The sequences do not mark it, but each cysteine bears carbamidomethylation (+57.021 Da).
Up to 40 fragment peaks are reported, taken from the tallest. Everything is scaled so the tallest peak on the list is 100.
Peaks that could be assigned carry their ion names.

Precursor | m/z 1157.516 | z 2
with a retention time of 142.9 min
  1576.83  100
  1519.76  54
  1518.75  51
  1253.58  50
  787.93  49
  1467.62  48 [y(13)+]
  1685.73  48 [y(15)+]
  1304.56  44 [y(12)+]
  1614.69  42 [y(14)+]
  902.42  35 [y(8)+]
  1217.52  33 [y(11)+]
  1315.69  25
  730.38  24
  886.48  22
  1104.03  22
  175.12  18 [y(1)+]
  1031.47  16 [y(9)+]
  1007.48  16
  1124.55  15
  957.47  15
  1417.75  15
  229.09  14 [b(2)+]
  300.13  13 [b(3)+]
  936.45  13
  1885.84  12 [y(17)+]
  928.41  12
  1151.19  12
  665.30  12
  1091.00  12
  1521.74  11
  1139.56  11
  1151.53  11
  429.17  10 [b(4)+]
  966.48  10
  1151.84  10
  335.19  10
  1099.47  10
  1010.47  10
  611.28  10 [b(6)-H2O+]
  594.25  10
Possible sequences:
1) NNAESIAFYSGEEPEAAETER (90%)
Molecular formula: C97H144N26O40
Share of listed intensity explained: 36%
Cleavages seen: 11 of 20
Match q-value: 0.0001
Observed mass: 2313.017 Da

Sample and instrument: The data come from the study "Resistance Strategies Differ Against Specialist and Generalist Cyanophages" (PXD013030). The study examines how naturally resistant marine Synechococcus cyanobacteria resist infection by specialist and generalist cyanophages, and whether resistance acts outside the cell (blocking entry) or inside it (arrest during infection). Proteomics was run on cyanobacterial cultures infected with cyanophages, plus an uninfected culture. The sample: organism: Synechococcus; treatment: cyanophage infection. The protease here was trypsin. Precursors were fragmented using HCD; instrument: Q Exactive.